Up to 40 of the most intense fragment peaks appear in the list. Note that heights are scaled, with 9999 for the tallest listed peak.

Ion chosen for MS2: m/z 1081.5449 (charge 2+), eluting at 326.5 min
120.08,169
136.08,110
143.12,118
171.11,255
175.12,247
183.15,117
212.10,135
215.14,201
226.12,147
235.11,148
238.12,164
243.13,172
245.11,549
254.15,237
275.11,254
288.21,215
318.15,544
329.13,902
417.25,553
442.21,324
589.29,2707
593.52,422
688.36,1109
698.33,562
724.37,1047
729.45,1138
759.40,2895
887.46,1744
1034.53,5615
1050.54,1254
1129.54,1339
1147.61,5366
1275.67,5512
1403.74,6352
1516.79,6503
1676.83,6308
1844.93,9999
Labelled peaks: 175.12 y1+ | 288.21 y2+ | 417.25 y3+ | 589.29 y5+ | 688.36 y6+ | 759.40 y7+ | 887.46 y8+ | 1034.53 y9+ | 1147.61 y10+ | 1275.67 y11+ | 1403.74 y12+ | 1516.79 y13+ | 1676.83 y14+ | 1844.93 y16+ | 171.11 b2+ | 318.15 b3+ | 254.15 b3-CH4SO+ | 143.12 a2+ | 215.14 internal EL-CO | 243.13 internal EL | 329.13 internal PAC(cam) | 442.21 internal PAC(cam)I | 698.33 internal PAC(cam)IQQ | 120.08 F immonium
Potential peptides:
1. AVM(ox)PAC(cam)IQQLFQAVGDELR (prob. 99%)
Mods: oxidation on M3 and carbamidomethylation on C6
Mass error: +4.3 ppm
Bond coverage: 15 of 18
Protein match: Signal peptidase complex catalytic subunit SEC11 (BN1205_080120, B9Q1Z7)
Position in protein: 36-54
Order taken from the database: A1-V2, P4-A5, G15-D16

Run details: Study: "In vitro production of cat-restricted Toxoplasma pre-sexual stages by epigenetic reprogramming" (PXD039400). The study's record names Homo sapiens and Toxoplasma gondii RH. Experimental condition: strain: RH AP2XII-1 mAID / AP2XI-2 mAID; material: infected human foreskin fibroblast cells; genotype: AP2XII-1 and AP2XI-2 conditional double knockdown (auxin-inducible degron); treatment: indole-3-acetic acid (AP2 depletion); time: 48 h; medium: DMEM with 10% fetal bovine serum. Cleavage enzyme: trypsin. Recorded on Q Exactive HF.